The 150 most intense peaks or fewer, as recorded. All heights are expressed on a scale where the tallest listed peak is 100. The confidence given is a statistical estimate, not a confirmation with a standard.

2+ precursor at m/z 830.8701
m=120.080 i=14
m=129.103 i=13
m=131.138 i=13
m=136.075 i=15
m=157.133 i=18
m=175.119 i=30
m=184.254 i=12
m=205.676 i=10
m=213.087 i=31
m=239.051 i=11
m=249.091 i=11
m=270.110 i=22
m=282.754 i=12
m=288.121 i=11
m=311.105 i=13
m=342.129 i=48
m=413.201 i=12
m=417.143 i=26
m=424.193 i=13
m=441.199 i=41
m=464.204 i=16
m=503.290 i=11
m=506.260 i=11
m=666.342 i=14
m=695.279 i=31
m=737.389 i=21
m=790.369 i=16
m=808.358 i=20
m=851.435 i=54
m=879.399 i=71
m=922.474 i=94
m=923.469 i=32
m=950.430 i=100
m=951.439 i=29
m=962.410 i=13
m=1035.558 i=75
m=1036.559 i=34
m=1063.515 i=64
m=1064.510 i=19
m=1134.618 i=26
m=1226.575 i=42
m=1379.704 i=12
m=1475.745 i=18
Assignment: DATM[+15.9949]YLAALC[+57.0215]ASSDR - 99%
Modifications: oxidation on M4 and carbamidomethylation on C10; Molecular formula: C67H109N19O26S2; Mass error: +1.4 ppm; Share of listed intensity explained: 43%; Backbone bonds with an ion: 9 of 14; Species: Aspergillus brasiliensis; Measured neutral mass: 1659.726 Da
Explained peaks:
136.08: imm. Y
175.12: y1+
249.09: int. TM[+15.9949]
270.11: b3-H2O+
288.12: b3+
311.11: int. M[+15.9949]Y
417.14: b4-H2O+
464.20: y4+
695.28: y6+
808.36: y7+
879.40: y8+
950.43: y9+
951.44: y9+ iso1
1063.52: y10+
1064.51: y10+ iso1
1226.58: y11+

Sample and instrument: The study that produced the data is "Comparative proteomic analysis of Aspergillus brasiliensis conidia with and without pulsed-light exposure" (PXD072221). The sample derives from Aspergillus brasiliensis CBS 101740. Experimental condition: strain: CBS 101740; material: conidia; treatment: untreated control; dose: 0 J/cm2. Proteins were digested with trypsin. The data come from Q Exactive HF.